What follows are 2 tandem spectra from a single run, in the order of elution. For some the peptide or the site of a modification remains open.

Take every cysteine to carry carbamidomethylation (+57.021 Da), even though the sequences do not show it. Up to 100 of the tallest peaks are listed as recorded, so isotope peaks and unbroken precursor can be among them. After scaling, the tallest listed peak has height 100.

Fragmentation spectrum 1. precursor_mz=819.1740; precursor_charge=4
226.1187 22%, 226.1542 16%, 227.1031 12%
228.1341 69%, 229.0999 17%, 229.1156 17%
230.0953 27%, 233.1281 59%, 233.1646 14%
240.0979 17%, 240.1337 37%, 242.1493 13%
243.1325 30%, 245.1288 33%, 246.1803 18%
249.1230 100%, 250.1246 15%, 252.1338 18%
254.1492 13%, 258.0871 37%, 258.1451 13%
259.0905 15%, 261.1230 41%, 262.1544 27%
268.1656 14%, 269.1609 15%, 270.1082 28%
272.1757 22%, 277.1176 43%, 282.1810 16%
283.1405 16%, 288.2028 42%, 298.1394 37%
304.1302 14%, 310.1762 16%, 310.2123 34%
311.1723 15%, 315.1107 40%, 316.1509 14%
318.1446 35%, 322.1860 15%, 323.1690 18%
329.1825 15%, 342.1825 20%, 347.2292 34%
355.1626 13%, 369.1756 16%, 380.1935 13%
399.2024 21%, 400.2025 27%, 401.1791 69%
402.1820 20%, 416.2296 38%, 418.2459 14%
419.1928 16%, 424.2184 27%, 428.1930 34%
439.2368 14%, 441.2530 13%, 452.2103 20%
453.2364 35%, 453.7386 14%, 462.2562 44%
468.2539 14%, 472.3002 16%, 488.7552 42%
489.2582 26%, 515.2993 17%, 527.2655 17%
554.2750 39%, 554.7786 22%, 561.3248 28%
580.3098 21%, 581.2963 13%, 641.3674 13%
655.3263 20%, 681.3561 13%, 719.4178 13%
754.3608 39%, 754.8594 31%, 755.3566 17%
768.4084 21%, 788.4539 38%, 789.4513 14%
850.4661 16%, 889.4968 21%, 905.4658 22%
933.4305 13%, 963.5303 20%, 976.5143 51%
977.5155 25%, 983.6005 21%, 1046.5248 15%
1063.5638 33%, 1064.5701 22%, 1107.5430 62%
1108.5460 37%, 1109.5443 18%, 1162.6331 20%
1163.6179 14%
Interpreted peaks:
246.1803,y2
347.2292,y3
462.2562,y4
561.3248,y5
788.4539,y8
889.4968,y9
1063.5638,y11
1162.6331,y12
277.1176,b2
249.1230,a2
250.1246,a2 isotope
789.4513,y8 isotope
1064.5701,y11 isotope
Putative IDs:
#1 FEPCGLVQLHAMPYGTVPIVSSTGGLVDTVK picked at isotope +1 (90%)
Calculated monoisotopic mass: 3271.6621 Da
Order not fixed by the main ion series: F1-E2, P3-I19, G24-L26, V30-K31

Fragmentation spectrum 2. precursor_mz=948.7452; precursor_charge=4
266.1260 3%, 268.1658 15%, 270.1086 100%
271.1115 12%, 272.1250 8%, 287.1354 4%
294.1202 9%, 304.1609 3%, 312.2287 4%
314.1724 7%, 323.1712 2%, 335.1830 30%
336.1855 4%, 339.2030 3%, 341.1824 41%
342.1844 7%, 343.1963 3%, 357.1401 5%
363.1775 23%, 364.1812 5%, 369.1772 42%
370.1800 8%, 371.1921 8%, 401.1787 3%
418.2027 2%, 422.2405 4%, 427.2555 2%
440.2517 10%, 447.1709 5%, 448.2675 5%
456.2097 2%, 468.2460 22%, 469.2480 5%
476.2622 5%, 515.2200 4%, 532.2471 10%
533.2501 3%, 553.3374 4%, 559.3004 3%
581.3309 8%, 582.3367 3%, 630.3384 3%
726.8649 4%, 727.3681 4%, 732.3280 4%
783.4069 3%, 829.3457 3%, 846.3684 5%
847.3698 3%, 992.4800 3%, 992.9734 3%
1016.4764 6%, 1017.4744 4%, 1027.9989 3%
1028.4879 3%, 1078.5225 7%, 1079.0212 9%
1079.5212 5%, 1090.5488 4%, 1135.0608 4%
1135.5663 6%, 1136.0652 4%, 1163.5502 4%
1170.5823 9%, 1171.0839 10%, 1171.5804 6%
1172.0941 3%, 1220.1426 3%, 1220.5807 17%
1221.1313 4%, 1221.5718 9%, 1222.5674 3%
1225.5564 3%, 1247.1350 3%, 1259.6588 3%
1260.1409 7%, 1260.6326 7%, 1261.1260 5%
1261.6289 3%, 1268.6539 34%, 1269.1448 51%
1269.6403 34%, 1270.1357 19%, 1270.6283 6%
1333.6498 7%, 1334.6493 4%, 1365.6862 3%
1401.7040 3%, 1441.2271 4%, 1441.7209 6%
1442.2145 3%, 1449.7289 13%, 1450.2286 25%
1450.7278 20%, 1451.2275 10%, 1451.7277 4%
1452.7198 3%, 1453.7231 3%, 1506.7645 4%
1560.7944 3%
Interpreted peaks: none
Putative IDs: not identified

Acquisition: Protease for the digest: trypsin. The technique used to fragment the peptides was HCD.